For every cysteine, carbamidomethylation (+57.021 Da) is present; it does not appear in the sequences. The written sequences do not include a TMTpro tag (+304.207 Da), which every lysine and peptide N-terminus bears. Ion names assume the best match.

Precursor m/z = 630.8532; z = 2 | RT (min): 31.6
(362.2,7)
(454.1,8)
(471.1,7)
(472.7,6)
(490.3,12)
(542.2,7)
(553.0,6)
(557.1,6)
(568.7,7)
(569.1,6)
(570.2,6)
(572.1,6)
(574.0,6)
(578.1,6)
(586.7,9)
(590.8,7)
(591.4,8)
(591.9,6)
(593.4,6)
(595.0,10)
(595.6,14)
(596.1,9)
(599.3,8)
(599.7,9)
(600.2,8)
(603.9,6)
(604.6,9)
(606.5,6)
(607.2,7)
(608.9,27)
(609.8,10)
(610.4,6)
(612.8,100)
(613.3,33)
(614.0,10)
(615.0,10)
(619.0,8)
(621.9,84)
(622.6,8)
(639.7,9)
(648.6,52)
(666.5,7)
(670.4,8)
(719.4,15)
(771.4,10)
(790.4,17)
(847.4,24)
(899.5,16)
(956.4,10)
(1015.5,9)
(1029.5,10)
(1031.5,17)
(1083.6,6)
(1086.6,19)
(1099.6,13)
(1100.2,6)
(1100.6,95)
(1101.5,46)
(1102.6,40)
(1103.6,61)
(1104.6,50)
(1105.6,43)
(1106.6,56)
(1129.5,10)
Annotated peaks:
b1: 362.2
y5: 471.1
b3: 490.3
y6: 542.2
b4: 591.4
y7: 613.3
parent-18^2+: 621.9
y8: 670.4
b6: 719.4
y9: 771.4
b7: 790.4
b8: 847.4
y11: 899.5
b10: 1015.5
b11: 1086.6
Proposed sequence: GGATGAAGPAAR
Reliability: near certain
PTMs: only the fixed ones | Elemental formula: C46[13C]7H90N16[15N]2O17 | Theoretical neutral mass: 1259.6907 Da | Protein match: non-specific serine/threonine protein kinase (KY5_2389c, A0A291Q7F2) | Position in protein: 516-527 | Measured neutral mass: 1259.692 Da

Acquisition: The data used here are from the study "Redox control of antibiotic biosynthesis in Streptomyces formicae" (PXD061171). Taxonomy: Streptomyces formicae. enzyme=trypsin. Instrument: Orbitrap Eclipse; fragmentation: CID. Fragments were measured at unit resolution, so match them within 0.5 m/z.